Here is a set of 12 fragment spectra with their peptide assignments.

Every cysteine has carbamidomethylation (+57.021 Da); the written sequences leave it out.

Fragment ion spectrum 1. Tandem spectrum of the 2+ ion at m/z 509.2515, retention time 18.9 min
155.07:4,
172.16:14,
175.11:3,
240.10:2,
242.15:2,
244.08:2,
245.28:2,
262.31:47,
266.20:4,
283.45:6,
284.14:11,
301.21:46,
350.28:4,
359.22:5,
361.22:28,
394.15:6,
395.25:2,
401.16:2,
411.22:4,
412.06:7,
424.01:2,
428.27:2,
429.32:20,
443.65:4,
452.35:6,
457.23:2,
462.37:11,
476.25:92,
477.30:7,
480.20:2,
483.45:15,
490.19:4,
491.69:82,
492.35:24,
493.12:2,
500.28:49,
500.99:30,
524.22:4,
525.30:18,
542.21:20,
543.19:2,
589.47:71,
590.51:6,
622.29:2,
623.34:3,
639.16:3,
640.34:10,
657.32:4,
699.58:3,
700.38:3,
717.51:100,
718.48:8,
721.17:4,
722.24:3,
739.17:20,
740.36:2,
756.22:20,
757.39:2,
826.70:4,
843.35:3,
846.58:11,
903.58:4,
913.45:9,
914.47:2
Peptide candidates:
- NGEQLDVSR	confident, 99%
Matched intensity: 69%
Annotated peaks: 155.07 b2-NH3; 172.16 b2; 175.11 y1; 262.31 y2; 284.14 b3-NH3; 301.21 b3; 361.22 y3; 411.22 b4-H2O; 429.32 b4; 452.35 y8++; 476.25 y4; 477.30 y4 iso1; 500.28 precursor-H2O++; 524.22 b5-H2O; 525.30 b5-NH3; 542.21 b5; 543.19 b5 iso1; 589.47 y5; 590.51 y5 iso1; 640.34 b6-NH3; 657.32 b6; 699.58 y6-H2O; 717.51 y6; 718.48 y6 iso1; 756.22 b7; 757.39 b7 iso1; 843.35 b8; 846.58 y7; 903.58 y8

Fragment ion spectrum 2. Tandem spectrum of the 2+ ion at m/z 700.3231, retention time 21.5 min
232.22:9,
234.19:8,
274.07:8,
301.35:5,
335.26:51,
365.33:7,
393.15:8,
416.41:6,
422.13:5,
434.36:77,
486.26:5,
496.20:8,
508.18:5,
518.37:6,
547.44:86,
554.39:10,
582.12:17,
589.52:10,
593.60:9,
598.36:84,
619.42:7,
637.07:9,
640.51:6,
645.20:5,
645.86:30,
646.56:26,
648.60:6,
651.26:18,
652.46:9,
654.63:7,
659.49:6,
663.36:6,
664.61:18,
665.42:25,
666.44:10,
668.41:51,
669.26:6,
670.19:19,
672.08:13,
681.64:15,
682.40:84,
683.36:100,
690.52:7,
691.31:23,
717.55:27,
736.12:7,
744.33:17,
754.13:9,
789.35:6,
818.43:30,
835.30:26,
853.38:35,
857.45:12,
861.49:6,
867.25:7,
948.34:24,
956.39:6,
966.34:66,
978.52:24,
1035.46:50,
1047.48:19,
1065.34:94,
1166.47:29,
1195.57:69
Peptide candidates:
- GM[Oxidation]CGCTAVIVTSK	confident, 99%
Matched intensity: 69%
Annotated peaks: 234.19 y2; 335.26 y3; 365.33 b3; 416.41 y4-H2O; 422.13 b4; 434.36 y4; 518.37 y10++; 547.44 y5; 582.12 b5; 589.52 y11-H2O++; 598.36 y11++; 646.56 y6; 672.08 y12++; 683.36 b6; 691.31 precursor-H2O++; 717.55 y7; 736.12 b7-H2O; 754.13 b7; 818.43 y8; 835.30 b8-H2O; 853.38 b8; 948.34 b9-H2O; 966.34 b9; 978.52 y9; 1035.46 y10; 1047.48 b10-H2O; 1065.34 b10; 1166.47 b11; 1195.57 y11

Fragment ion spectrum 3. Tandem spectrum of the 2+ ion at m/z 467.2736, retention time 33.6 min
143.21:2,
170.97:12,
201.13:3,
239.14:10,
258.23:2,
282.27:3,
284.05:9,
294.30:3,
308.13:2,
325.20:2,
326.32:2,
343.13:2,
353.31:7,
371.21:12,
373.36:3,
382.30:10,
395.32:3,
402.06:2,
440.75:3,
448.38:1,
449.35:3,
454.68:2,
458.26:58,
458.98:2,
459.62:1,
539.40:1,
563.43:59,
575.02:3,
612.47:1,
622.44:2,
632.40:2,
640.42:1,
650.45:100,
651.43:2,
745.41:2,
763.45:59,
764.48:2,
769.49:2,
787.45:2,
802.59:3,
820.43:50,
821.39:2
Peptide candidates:
- IGLSPATFK	confident, 99%
Matched intensity: 89%
Annotated peaks: 170.97 b2; 282.27 y5++; 284.05 b3; 294.30 y2; 353.31 b4-H2O; 371.21 b4; 382.30 y7++; 395.32 y3; 449.35 y4-NH3; 458.26 precursor-H2O++; 563.43 y5; 640.42 b7; 650.45 y6; 651.43 y6 iso1; 745.41 y7-H2O; 763.45 y7; 764.48 y7 iso1; 769.49 b8-H2O; 787.45 b8; 802.59 y8-H2O; 820.43 y8; 821.39 y8 iso1

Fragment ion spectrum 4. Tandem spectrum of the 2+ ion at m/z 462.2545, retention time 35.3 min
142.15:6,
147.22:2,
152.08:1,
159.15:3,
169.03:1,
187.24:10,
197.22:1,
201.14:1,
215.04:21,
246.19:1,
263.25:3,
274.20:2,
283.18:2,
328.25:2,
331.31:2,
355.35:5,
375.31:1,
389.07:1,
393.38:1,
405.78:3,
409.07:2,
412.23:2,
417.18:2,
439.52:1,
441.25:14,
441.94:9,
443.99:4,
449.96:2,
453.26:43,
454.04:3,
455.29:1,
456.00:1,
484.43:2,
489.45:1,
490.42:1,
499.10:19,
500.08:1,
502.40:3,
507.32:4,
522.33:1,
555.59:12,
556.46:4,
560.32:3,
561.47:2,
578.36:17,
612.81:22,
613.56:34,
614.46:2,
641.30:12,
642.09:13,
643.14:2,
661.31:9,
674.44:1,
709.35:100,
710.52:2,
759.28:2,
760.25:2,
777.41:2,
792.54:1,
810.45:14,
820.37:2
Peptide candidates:
- ITMANFVK	confident, 99%
Matched intensity: 53%
Annotated peaks: 187.24 a2; 215.04 b2; 328.25 b3-H2O; 355.35 y6++; 405.78 y7++; 417.18 b4; 453.26 precursor-H2O++; 507.32 y4; 560.32 y5-H2O; 578.36 y5; 661.31 b6-NH3; 709.35 y6; 710.52 y6 iso1; 777.41 b7; 810.45 y7

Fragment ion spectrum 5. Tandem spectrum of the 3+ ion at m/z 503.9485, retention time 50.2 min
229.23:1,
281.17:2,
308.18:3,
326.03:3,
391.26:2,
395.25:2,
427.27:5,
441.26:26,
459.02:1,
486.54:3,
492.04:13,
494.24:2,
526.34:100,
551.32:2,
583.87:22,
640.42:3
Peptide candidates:
- ETLDPSLHLIPFK	fairly confident, 90%
Matched intensity: 86%
Annotated peaks: 326.03 b3-H2O; 391.26 y3; 427.27 y11+++; 441.26 b4-H2O; 526.34 y9++; 551.32 b10-H2O++; 583.87 y10++; 640.42 y11++

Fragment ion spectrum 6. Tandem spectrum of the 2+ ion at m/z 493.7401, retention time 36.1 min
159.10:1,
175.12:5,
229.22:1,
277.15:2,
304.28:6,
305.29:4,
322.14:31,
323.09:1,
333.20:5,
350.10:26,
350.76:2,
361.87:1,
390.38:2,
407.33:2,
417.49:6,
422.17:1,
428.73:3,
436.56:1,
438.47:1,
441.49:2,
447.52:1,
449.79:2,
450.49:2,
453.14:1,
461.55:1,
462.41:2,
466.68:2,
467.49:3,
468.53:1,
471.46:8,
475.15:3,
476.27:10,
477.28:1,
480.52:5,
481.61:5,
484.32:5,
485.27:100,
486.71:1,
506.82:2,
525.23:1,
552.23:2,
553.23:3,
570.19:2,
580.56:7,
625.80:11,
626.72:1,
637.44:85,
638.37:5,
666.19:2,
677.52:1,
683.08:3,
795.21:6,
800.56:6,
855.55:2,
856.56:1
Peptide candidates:
- WYGYLER	confident, 99%
Matched intensity: 46%
Annotated peaks: 175.12 y1; 304.28 y2; 322.14 a2; 350.10 b2; 407.33 b3; 417.49 y3; 552.23 b4-H2O; 580.56 y4; 637.44 y5; 638.37 y5 iso1; 800.56 y6

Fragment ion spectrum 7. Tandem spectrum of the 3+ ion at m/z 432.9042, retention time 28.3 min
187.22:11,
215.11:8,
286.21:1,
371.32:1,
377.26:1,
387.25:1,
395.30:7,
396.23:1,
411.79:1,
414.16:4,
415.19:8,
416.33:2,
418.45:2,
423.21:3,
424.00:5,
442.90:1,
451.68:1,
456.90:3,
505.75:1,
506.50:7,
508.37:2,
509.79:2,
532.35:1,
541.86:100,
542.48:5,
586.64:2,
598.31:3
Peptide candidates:
- TLAVM[Oxidation]KELGYR	confident, 99%
Matched intensity: 73%
Annotated peaks: 187.22 a2; 215.11 b2; 456.90 y7++; 506.50 y8++; 508.37 y4; 532.35 b5; 541.86 y9++; 598.31 y10++

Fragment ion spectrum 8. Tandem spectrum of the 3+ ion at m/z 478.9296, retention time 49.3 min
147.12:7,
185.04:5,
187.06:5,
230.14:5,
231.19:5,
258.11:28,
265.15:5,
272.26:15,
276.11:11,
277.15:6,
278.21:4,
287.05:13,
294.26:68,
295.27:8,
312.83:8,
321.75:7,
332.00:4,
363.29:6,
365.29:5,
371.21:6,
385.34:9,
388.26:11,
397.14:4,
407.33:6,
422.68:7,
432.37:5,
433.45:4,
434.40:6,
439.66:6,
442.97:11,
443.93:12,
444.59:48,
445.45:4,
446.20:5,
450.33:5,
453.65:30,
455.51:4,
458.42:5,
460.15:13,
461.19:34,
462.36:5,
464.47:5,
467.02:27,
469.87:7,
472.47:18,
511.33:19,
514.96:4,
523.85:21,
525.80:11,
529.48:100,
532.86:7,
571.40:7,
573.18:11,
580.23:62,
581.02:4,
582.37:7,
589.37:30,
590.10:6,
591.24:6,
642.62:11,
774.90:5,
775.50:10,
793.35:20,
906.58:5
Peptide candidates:
- AWLGYTTLGSLPR	confident, 99%
Matched intensity: 44%
Annotated peaks: 230.14 a2; 258.11 b2; 272.26 y2; 312.83 y6-H2O++; 321.75 y6++; 371.21 b3; 385.34 y3; 388.26 b7-H2O++; 453.65 b8++; 472.47 y4; 511.33 y5-H2O; 523.85 y10-H2O++; 525.80 b10++; 529.48 y5; 532.86 y10++; 582.37 b11++; 589.37 y11++; 642.62 y6; 775.50 b7-H2O; 793.35 b7; 906.58 b8

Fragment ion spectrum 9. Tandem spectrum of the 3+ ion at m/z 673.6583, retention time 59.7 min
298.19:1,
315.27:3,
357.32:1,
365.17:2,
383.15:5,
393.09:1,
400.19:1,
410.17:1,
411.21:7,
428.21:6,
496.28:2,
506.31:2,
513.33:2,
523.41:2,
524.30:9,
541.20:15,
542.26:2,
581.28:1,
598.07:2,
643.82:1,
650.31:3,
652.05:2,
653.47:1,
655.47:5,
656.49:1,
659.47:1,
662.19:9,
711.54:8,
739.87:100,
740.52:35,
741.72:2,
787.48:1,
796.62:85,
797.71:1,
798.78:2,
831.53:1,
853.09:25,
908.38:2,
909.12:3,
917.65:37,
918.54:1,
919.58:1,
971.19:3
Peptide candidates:
- ANELLGADFAWFDVEGHK	fairly confident, 90%
Matched intensity: 76%
Annotated peaks: 315.27 b3; 411.21 b4-NH3; 428.21 b4; 523.41 b5-H2O; 524.30 b5-NH3; 541.20 b5; 542.26 b5 iso1; 711.54 y12++; 739.87 y13++; 796.62 y14++; 853.09 y15++; 908.38 y16-H2O++; 917.65 y16++

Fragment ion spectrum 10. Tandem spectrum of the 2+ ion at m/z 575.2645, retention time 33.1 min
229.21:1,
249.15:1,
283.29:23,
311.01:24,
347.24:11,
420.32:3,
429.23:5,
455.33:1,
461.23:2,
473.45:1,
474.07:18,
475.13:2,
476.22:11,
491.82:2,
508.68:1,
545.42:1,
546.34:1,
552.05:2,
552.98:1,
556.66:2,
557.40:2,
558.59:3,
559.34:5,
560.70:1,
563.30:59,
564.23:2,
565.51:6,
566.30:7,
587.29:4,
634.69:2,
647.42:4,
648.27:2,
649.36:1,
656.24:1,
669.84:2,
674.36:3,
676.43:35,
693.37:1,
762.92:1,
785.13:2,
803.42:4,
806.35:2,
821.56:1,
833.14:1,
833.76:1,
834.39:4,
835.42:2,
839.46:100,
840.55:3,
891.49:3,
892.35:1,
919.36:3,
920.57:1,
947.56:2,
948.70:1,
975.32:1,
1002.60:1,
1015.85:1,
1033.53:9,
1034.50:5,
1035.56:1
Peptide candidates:
- FYYISEGDR	confident, 99%
Matched intensity: 77%
Annotated peaks: 283.29 a2; 311.01 b2; 347.24 y3; 420.32 y7++; 474.07 b3; 475.13 b3 iso1; 476.22 y4; 559.34 a4; 563.30 y5; 564.23 y5 iso1; 566.30 precursor-H2O++; 587.29 b4; 674.36 b5; 676.43 y6; 803.42 b6; 839.46 y7; 840.55 y7 iso1

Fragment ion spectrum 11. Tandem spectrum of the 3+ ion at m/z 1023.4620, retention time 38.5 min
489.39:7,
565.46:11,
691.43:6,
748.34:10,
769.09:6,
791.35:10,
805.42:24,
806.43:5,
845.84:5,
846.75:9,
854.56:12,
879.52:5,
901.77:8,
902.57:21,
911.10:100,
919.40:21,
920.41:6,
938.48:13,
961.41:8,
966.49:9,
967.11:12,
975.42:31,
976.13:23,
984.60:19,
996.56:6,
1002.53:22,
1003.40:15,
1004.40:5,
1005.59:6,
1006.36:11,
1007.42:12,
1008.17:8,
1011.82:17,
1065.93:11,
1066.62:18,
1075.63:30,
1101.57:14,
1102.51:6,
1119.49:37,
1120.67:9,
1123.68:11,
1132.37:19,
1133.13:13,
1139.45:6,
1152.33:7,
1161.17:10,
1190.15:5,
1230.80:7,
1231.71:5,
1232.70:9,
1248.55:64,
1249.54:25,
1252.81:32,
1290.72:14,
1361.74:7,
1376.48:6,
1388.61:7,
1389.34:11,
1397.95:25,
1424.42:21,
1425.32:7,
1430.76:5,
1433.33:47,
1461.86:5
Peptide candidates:
- AHLNEPEFYM[Oxidation]QCGNIEVTNGGSDTLAGK	confident, 99%
Matched intensity: 73%
Annotated peaks: 489.39 y5; 565.46 b5; 691.43 y7; 748.34 y8; 769.09 b12++; 791.35 b7; 805.42 y9; 806.43 y9 iso1; 846.75 y17++; 854.56 b14++; 911.10 y18++ or b15++; 919.40 y10; 938.48 b8; 966.49 b16-H2O++; 975.42 b16++; 984.60 y19++; 1002.53 y11-H2O; 1003.40 y11-H2O iso1; 1065.93 y20++; 1075.63 b18++; 1101.57 b9 or y12-H2O; 1119.49 y12; 1120.67 y12 iso1; 1123.68 b19-H2O++; 1132.37 b19++; 1139.45 y21++; 1161.17 b20++; 1248.55 y13 or b10; 1252.81 y23++; 1290.72 b23++; 1361.74 y14; 1376.48 b11; 1388.61 b25-H2O++; 1397.95 b25++; 1424.42 b26-H2O++; 1430.76 y26++; 1433.33 b26++; 1461.86 b27++

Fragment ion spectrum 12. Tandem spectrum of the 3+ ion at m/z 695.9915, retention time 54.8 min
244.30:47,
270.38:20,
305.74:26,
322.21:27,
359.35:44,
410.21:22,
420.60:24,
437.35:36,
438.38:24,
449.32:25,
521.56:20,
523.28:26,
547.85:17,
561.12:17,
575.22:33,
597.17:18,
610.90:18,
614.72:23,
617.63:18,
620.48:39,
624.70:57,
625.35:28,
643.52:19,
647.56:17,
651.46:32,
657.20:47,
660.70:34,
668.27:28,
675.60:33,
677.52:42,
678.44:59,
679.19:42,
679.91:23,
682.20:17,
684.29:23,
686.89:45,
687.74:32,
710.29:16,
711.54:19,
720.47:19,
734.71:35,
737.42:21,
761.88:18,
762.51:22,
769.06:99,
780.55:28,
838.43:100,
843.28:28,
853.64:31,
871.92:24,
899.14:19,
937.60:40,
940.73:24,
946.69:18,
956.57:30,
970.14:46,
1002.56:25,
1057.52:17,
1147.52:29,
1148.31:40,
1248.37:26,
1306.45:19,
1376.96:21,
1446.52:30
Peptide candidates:
- IVADM[Oxidation]TPEEFVQCIDFR	fairly confident, 90%
Matched intensity: 28%
Annotated peaks: 322.21 y2; 437.35 y3; 575.22 b10++; 624.70 b11++; 647.56 b6; 679.91 b12-H2O++; 710.29 y5; 711.54 y11-H2O++; 720.47 y11++; 769.06 b13++; 838.43 y6; 937.60 y7; 956.57 b16++; 1002.56 b9

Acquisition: Sample species: Verticillium longisporum. The study compares the secreted proteins (exoproteome) of the vascular plant pathogen Verticillium longisporum grown in different media, including non-plant media, pectin-rich simulated xylem medium and xylem sap extracted from Brassica napus. Pre-grown mycelium was shifted into each medium for four days, and supernatant proteins were analysed by gel-based label-free LC-MS/MS. Supernatant proteins precipitated with TCA/acetone, separated by 12% SDS-PAGE, lanes cut into ten slices, in-gel trypsin digestion; C18 PepMap nano-LC with LTQ Velos Pro MS/MS; Proteome Discoverer Sequest/Mascot search, spectral counting. The sample: strain: Vl43; material: culture supernatant (exoproteome); medium: simulated xylem medium; time: 4 days in test medium after 4 days pre-culture. Protein digestion was performed with trypsin. Peptides were fragmented with CID and the spectra were recorded on LTQ Orbitrap Velos. Fragments were measured at unit resolution, so match them within 0.5 m/z.